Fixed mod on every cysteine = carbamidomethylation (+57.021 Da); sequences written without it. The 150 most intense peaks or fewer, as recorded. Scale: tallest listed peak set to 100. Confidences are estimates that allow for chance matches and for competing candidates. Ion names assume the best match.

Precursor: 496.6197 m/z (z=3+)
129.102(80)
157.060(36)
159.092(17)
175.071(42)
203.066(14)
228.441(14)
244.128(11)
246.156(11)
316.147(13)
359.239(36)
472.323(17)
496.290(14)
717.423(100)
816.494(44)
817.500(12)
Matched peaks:
ion	m/z
a2	175.071
b2	203.066
internal DK	244.128
y2	246.156
b3	316.147
y3	359.239
y4	472.323
y7	717.423
y8	816.494
y8+i	817.500
Likeliest peptide: SDLLDKVGSTIIAR
Match confidence: secure, 99%
Chemical formula: C64H114N18O22; Monoisotopic mass: 1486.8355 Da; Mass error: +1.2 ppm; Explained intensity: 65%; Bonds covered: 7 of 13; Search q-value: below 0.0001; Protein match: Alpha-ketoglutaric semialdehyde dehydrogenase xylA (xylA, A0A0H3C801); Residues: 66-79; Taxon: Caulobacter vibrioides; Precursor neutral mass: 1486.837 Da; Residues the ladder does not order: S1-D2, L4-K6, G8-T10, A13-R14

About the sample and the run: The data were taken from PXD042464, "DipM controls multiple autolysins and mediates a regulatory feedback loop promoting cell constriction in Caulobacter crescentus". organism=Caulobacter vibrioides. The sample: strain: NA1000 derivative; material: cells; extract: anti-FLAG co-immunoprecipitation after formaldehyde crosslinking. The digest was prepared with trypsin. Instrument: Q Exactive Plus (fragmentation by HCD).